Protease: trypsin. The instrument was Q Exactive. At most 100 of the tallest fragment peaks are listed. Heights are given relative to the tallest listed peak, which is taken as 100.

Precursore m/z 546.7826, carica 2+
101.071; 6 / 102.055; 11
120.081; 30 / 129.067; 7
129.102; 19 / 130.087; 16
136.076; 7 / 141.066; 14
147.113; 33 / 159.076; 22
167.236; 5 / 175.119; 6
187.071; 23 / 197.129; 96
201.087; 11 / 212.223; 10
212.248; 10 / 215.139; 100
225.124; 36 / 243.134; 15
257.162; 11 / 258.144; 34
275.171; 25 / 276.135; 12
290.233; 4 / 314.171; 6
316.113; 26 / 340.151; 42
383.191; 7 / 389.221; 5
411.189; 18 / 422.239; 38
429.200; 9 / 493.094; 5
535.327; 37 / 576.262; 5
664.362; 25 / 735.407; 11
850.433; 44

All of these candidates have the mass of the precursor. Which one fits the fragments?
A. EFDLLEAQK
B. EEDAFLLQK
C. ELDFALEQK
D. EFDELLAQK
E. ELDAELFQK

E; ELDAELFQK. Matched b and y ions by option: 2 for A, 2 for B, 6 for C, 2 for D and 9 for E.

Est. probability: 99%
Assigned peaks: 101.071 [imm(Q)], 102.055 [a1], 120.081 [imm(F)], 129.102 [y1-H2O], 130.087 [y1-NH3], 147.113 [y1], 159.076 [int DA-CO], 187.071 [int DA], 201.087 [int AE], 215.139 [a2], 225.124 [b2-H2O], 243.134 [b2], 257.162 [y2-H2O], 258.144 [y2-NH3], 275.171 [y2], 276.135 [int FQ], 314.171 [int AEL], 316.113 [int DAE], 340.151 [b3-H2O], 389.221 [int LFQ], 411.189 [b4-H2O], 422.239 [y3], 429.200 [b4], 535.327 [y4], 664.362 [y5], 735.407 [y6], 850.433 [y7]